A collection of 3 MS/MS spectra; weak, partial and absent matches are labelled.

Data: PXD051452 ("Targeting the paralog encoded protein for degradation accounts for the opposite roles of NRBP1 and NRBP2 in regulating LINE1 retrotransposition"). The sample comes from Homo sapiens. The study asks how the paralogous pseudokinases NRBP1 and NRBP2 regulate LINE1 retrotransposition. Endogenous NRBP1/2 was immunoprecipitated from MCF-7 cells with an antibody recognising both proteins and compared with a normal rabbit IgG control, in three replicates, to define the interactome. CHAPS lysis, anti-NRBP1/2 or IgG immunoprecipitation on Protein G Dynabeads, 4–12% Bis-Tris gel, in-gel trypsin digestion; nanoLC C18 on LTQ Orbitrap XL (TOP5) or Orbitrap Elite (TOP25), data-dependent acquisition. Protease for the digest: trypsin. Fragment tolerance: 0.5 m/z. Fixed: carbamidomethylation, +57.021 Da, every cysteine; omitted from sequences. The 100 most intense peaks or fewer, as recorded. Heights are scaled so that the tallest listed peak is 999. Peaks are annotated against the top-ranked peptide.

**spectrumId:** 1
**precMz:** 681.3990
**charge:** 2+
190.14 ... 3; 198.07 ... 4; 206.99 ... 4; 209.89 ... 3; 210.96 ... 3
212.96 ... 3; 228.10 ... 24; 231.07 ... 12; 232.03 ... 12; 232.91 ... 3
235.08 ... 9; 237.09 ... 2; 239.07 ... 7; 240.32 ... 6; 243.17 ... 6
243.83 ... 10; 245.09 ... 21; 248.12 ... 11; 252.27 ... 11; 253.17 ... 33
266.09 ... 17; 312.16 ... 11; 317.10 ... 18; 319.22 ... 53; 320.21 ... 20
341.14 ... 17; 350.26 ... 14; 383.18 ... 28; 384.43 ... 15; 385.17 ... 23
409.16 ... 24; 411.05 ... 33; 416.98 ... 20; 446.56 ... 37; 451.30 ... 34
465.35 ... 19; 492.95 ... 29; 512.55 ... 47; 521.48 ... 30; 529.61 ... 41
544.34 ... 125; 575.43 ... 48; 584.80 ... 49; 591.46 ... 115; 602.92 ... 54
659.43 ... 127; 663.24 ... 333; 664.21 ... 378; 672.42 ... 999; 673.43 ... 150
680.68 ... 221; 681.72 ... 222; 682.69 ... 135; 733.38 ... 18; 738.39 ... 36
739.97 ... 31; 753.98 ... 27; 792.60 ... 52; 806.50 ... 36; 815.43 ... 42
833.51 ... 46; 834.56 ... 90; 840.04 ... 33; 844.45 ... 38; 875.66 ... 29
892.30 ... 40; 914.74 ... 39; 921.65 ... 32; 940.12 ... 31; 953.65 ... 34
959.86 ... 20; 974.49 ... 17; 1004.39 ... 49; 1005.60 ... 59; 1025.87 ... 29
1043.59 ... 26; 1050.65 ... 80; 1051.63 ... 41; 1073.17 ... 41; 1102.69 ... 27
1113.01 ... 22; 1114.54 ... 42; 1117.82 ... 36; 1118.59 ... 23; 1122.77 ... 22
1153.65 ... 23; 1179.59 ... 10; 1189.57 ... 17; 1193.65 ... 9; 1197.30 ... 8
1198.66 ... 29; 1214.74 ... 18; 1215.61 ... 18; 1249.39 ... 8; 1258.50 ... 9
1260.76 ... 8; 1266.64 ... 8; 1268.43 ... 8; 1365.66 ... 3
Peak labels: 319.22 y3 | 953.65 y9 | 1050.65 y10 | 409.16 b3 | 833.51 b7 | 1043.59 b9 | 1114.54 b10 | 815.43 b7-H2O | 1198.66 b11-NH3 | 672.42 prec-H2O 2+ | 1051.63 y10 13C
Rank 1: (+42.01)-LRPVNPNPLATK
Certainty: probable

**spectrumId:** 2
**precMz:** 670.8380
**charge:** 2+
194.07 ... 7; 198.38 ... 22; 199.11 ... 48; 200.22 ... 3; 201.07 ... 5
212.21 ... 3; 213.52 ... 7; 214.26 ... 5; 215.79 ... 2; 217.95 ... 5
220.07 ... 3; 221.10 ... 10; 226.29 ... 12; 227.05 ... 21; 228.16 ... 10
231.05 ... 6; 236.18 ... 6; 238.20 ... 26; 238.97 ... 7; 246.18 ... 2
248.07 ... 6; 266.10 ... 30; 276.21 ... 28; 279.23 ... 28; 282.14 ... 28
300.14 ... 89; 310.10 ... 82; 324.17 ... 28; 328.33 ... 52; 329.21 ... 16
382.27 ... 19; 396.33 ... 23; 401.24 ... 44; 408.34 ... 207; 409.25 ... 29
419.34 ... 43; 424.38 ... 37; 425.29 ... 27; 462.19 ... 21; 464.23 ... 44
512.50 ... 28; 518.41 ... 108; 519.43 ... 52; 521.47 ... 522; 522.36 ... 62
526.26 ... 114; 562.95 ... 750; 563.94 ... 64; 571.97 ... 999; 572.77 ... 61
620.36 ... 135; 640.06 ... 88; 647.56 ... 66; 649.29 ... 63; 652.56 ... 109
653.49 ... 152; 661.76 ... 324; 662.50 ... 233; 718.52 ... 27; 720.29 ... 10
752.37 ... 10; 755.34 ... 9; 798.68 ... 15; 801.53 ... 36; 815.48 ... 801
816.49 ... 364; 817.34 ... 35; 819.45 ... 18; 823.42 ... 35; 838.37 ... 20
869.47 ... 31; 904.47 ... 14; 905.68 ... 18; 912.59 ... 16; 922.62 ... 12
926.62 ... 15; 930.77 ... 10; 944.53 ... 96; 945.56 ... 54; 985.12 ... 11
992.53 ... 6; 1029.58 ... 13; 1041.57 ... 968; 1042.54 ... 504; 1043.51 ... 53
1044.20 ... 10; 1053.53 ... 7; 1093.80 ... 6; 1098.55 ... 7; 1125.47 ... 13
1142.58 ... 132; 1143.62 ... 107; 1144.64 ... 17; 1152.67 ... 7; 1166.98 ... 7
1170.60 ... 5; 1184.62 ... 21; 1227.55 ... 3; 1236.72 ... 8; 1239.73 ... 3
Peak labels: 276.21 y2 | 419.34 y3 | 518.41 y4 | 718.52 y6 | 815.48 y7 | 408.34 y7 2+ | 944.53 y8 | 1041.57 y9 | 521.47 y9 2+ | 1142.58 y10 | 571.97 y10 2+ | 620.36 y11 2+ | 199.11 b2 | 300.14 b3 | 526.26 b5 | 823.42 b8 | 401.24 y3-H2O | 562.95 y10-H2O 2+ | 282.14 b3-H2O | 661.76 prec-H2O 2+ | 816.49 y7 13C | 945.56 y8 13C | 1042.54 y9 13C | 1143.62 y10 13C
Rank 1: TPTPEPAEVE(+14.02)TR
Certainty: probable

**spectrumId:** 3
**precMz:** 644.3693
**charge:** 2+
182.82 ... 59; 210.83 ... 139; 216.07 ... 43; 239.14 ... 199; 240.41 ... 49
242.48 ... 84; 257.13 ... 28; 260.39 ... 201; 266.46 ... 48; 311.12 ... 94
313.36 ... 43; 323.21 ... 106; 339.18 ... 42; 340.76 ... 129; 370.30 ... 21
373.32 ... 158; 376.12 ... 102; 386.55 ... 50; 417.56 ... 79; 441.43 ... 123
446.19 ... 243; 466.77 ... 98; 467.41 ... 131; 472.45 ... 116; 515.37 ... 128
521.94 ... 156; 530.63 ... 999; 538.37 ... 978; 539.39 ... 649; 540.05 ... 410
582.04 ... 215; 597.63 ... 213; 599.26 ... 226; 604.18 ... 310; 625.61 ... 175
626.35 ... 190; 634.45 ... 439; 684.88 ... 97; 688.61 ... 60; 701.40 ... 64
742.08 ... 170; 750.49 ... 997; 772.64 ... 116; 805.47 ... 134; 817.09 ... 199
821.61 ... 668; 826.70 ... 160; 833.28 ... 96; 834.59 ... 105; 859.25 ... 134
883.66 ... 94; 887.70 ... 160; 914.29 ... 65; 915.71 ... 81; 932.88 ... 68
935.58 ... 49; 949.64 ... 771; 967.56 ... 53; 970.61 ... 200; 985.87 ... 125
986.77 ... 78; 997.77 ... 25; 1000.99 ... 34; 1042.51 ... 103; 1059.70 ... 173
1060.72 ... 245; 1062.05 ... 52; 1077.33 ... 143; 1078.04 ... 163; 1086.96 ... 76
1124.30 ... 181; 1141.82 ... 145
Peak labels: 260.39 y2 | 373.32 y3 | 472.45 y4 | 750.49 y6 | 821.61 y7 | 949.64 y8 | 339.18 b3 | 467.41 b4 | 538.37 b5 | 701.40 b6 | 1141.82 b10 | 1059.70 y9-H2O | 530.63 y9-H2O 2+
Rank 1: (+26.02)-ALQQAYDVLIK
Certainty: likely